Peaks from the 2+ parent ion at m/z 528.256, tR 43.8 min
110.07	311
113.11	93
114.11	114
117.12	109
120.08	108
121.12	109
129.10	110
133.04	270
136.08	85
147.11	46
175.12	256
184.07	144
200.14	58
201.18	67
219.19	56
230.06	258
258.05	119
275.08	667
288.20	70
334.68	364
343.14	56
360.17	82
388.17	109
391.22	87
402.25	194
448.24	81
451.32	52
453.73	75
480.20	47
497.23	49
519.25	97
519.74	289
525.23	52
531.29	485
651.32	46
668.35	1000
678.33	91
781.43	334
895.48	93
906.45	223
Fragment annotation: y1 = 175.12; y2 = 288.20; y3 = 402.25; y4 = 531.29; y5 = 668.35; y5++ = 334.68; y6 = 781.43; y6++ = 391.22; y7 = 895.48; y7++ = 448.24; b2 = 275.08; b3 = 388.17; b4 = 525.23; y5-NH3 = 651.32; b2-NH3 = 258.05; a1 = 133.04; a3 = 360.17; a4 = 497.23; prec-H2O++ = 519.25; prec-NH3++ = 519.74; Imm-H = 110.07
Ranking: {"C[+57.0215]NIHENIR": 0.99}
Mods: carbamidomethylation on C1
Formula: C42H70N16O14S
Calculated mass: 1054.4978 Da
Bonds covered: 7 of 7
Protein's organism: Homo sapiens
Observed mass: 1054.497 Da

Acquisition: Species sampled: Homo sapiens. Sample conditions: material: kidney tissue; method: LC-MS/MS, Q Exactive HF. The fragments were produced by HCD.